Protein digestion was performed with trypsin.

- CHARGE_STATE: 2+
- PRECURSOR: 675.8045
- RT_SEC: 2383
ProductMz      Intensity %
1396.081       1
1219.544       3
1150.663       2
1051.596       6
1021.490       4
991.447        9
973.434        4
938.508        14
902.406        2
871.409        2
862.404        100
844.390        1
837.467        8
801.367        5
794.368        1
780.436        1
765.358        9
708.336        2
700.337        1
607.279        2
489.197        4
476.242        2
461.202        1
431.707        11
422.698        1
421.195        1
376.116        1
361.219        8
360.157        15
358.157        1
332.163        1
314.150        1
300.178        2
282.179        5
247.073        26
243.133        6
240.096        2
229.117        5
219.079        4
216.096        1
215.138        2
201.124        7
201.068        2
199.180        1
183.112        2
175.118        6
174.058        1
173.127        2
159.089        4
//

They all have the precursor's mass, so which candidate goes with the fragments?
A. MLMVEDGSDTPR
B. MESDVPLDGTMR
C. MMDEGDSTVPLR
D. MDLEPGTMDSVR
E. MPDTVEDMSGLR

It's D: MDLEPGTMDSVR. Count the b and y ions that match: 2 for A, 2 for B, 2 for C, 13 for D and 2 for E.

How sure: 99%
What each peak is: y1 175.12, y3 361.22, y4 476.24, y5 607.28, y6 708.34, y7 765.36, y8 862.40, y8²⁺ 431.71, y9 991.45, y11 1219.54, b2 247.07, b3 360.16, b4 489.20, y8-H2O 844.39, y8-H2O²⁺ 422.70, y9-H2O 973.43, a2 219.08, a3 332.16, a4 461.20, internal DL-CO 201.12, internal LE-CO 215.14, internal DL 229.12, internal LE 243.13, internal DLE 358.16